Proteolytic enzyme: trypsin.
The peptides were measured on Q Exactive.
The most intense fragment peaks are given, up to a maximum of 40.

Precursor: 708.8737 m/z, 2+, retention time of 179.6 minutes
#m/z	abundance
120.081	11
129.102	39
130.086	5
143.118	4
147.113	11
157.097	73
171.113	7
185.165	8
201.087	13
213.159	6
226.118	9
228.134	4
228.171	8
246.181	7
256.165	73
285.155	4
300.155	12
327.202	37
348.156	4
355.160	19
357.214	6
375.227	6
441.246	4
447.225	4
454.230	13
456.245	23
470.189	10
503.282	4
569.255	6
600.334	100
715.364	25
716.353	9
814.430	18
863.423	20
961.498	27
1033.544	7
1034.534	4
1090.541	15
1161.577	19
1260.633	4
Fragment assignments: 147.113 is y1 +K | 246.181 is y2 +V | 375.227 is y3 +E | 503.282 is y4 +Q | 600.334 is y5 +P | 715.364 is y6 +D | 814.430 is y7 +V | 961.498 is y8 +F | 1090.541 is y9 +E | 1161.577 is y10 +A | 157.097 is b1 +[Carbamyl]-L | 256.165 is b2 +V | 327.202 is b3 +A | 456.245 is b4 +E | 130.086 is y1-NH3 | 357.214 is y3-H2O | 129.102 is a1 | 228.171 is a2 | 143.118 is int VA-CO | 171.113 is int VA | 201.087 is int AE | 226.118 is int PQ | 300.155 is int VAE | 348.156 is int AEF | 355.160 is int PQE | 447.225 is int VAEF | 454.230 is int PQEV | 470.189 is int DPQE | 120.081 is immonium F
Best hit: [Carbamyl]-LVAEFVDPQEVK
ID confidence: probable
Elemental formula: C64H101N15O21
Bonds covered: 11 of 11
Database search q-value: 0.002
Neutral mass: 1415.733 Da
Order taken from the database: none